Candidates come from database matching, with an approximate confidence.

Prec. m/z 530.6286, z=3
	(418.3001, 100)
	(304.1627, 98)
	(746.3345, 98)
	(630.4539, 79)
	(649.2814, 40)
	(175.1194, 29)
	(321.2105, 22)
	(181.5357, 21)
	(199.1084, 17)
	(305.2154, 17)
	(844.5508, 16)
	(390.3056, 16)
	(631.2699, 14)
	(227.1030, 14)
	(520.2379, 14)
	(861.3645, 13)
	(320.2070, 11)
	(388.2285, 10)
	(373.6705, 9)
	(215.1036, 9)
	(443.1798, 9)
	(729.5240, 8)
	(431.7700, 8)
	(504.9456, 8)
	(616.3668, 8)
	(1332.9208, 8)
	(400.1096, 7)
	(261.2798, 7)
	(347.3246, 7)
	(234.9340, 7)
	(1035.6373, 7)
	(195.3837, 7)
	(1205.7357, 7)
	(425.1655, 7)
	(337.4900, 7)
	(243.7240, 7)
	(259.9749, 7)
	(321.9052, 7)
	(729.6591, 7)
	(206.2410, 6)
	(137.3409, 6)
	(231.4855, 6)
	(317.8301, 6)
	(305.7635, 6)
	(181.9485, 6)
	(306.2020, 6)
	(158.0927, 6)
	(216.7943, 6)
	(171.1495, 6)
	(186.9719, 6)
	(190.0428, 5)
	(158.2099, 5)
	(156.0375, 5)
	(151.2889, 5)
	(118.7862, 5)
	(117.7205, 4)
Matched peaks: 175.1194 (y_1) | 304.1627 (y_2) | 520.2379 (y_4) | 649.2814 (y_5) | 746.3345 (y_6) | 373.6705 (y_6^2) | 861.3645 (y_7) | 418.3001 (b_1) | 630.4539 (b_3) | 729.5240 (b_4) | 844.5508 (b_5) | 158.0927 (y_1-NH3) | 631.2699 (y_5-H2O) | 390.3056 (a_1) | 199.1084 (int PE-CO) | 215.1036 (int VD) | 227.1030 (int PE) | 443.1798 (int DPET) | 305.2154 (cleaved tag)
Match: (tmtpro)-LLVVDPETDER
Reliability: 99%
PTMs: a TMTpro tag on the N-terminus; Formula: C63[13C]7H117N15[15N]2O24; Theoretical neutral mass: 1588.8633 Da; Mass error: +0.4 ppm; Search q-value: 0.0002; Neutral mass: 1588.864 Da

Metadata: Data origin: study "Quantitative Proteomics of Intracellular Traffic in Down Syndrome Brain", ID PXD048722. Species of origin: Mus musculus. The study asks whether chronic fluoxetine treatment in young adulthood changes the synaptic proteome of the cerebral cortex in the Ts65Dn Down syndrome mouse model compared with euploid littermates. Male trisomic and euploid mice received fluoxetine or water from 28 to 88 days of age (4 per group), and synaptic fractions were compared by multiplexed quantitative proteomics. Conditions of this sample: strain: Ts65Dn x B6C3F1 offspring; material: cerebral cortex synaptic fraction; extract: Triton-insoluble synaptic fraction. Enzymatic digestion was performed using trypsin. Acquisition instrument: Orbitrap Fusion.